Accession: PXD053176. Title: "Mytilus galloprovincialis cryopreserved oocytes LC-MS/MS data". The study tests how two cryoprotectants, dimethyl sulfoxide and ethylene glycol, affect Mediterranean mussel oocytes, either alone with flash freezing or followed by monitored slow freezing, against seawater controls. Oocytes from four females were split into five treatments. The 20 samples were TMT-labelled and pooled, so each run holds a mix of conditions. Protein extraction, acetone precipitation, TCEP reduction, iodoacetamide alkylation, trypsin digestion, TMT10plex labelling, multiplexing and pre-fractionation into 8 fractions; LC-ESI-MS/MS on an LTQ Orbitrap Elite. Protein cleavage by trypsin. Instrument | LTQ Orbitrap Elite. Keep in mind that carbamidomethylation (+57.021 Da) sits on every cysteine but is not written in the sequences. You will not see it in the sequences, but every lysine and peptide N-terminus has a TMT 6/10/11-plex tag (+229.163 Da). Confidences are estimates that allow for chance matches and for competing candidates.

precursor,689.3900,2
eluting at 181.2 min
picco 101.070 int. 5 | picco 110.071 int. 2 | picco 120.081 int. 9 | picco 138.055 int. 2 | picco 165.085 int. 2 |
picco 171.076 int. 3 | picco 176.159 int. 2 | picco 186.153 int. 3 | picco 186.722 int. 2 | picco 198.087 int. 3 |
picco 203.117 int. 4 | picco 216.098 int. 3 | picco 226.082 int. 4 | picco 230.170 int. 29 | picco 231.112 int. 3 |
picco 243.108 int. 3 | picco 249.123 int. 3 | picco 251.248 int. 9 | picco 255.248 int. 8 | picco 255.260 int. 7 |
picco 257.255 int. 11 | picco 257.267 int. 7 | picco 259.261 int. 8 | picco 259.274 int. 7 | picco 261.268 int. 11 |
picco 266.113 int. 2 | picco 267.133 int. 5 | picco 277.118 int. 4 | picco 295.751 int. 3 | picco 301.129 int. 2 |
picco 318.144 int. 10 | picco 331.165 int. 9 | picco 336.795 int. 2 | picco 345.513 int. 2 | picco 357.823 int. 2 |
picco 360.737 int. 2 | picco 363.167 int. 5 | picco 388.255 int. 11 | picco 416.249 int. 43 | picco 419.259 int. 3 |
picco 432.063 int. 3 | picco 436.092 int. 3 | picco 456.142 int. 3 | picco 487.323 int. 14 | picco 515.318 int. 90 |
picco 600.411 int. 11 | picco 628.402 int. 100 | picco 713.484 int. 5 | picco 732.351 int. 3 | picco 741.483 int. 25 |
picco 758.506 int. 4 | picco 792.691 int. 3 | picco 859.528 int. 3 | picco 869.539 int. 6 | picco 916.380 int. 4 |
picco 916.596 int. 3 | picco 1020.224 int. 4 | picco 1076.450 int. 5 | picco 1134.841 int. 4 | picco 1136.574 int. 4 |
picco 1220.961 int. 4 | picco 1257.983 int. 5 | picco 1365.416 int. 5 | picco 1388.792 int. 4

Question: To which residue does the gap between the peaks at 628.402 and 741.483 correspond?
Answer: Gap: 113.081 | Match: leucine or isoleucine (L/I) | Residue mass: 113.084

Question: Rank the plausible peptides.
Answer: WVLIQQNTF (confidence 0.98)

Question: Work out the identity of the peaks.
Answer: 101.070 is imm Q, 120.081 is imm F, 198.087 is int. NT-H2O, 216.098 is int. NT, 230.170 is intact tag, 243.108 is int. QN, 249.123 is y2-H2O, 267.133 is y2, 363.167 is y3-H2O, 388.255 is a1, 416.249 is b1, 487.323 is a2, 515.318 is b2, 600.411 is a3, 628.402 is b3, 741.483 is b4, 869.539 is b5